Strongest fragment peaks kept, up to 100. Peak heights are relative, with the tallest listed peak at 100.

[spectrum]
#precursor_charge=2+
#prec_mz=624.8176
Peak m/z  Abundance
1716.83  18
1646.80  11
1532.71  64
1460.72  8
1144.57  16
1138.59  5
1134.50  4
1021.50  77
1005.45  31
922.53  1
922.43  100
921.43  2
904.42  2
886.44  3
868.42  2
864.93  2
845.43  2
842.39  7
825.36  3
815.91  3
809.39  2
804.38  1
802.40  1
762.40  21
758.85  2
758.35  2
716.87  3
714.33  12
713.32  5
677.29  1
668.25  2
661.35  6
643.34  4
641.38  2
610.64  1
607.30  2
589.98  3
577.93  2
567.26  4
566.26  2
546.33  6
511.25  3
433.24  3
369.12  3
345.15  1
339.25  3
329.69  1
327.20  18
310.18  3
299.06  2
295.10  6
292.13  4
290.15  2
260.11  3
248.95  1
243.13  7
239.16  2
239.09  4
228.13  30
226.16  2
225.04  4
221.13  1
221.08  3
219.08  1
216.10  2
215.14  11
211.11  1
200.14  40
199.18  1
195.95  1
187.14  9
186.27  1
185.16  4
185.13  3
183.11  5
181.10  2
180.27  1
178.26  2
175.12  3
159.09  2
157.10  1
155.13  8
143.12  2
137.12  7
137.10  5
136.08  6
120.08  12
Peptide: NLVC(cam)TDLFTR(+10)
Est. probability: 99%
Modifications: carbamidomethylation on C4 and a heavy SILAC label on R10 | Molecular formula: C47[13C]6H87N11[15N]4O17S | Error: -0.1 ppm | Intensity explained: 48% | Bonds covered: 7 of 9 | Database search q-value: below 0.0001 | Neutral mass: 1247.621 Da | Order not fixed by the main ion series: N1-L2, F8-T9
Interpreted peaks: y7 = 922.43; y8 = 1021.50; a2 = 200.14; b2 = 228.13; y6 = 762.40; b3 = 327.20; imm. F = 120.08; y4 = 546.33; y5 = 661.35; b3-NH3 = 310.18; internal VC(cam) = 260.11; y1 = 185.13; y3 = 433.24; y8^2 = 511.25; y7-H2O = 904.42; b2-NH3 = 211.11

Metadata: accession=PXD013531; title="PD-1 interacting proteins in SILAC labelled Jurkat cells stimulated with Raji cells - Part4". Material from Homo sapiens was analysed. Enzyme used for proteolysis: trypsin. Which instrument? Orbitrap Fusion Lumos. Note that fragments of known charge are reported as if singly charged.